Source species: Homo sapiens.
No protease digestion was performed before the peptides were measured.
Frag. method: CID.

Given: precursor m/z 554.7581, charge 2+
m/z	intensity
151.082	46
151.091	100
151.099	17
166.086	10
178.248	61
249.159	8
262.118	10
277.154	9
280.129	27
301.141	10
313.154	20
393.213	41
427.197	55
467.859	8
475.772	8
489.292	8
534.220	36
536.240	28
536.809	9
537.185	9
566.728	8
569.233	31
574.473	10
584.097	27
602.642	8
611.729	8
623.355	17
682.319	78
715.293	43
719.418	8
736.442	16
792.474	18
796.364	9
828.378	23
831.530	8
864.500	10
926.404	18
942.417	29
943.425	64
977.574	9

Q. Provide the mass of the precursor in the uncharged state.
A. 1107.502 Da, the result of (m/z minus 1.00728) times 2.

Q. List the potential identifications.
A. AYYGNINFF
How sure: near certain, 99%
Other possibilities: -

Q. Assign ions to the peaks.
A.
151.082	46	unknown
151.091	100	unknown
151.099	17	unknown
166.086	10	y1+
178.248	61	unknown
249.159	8	unknown
262.118	10	unknown
277.154	9	unknown
280.129	27	unknown
301.141	10	unknown
313.154	20	y2+
393.213	41	unknown
427.197	55	y3+
467.859	8	unknown
475.772	8	unknown
489.292	8	unknown
534.220	36	unknown
536.240	28	unknown
536.809	9	unknown
537.185	9	unknown
566.728	8	unknown
569.233	31	b5+
574.473	10	unknown
584.097	27	unknown
602.642	8	unknown
611.729	8	unknown
623.355	17	unknown
682.319	78	b6+
715.293	43	unknown
719.418	8	unknown
736.442	16	unknown
792.474	18	unknown
796.364	9	b7+
828.378	23	unknown
831.530	8	unknown
864.500	10	unknown
926.404	18	b8-NH3+
942.417	29	unknown
943.425	64	b8+
977.574	9	unknown
Probable second peptide in the scan: SEFSTYLNF (2+), giving 280.13 y2+, 393.21 y3+, 715.29 b6+, 828.38 b7+, 942.42 b8+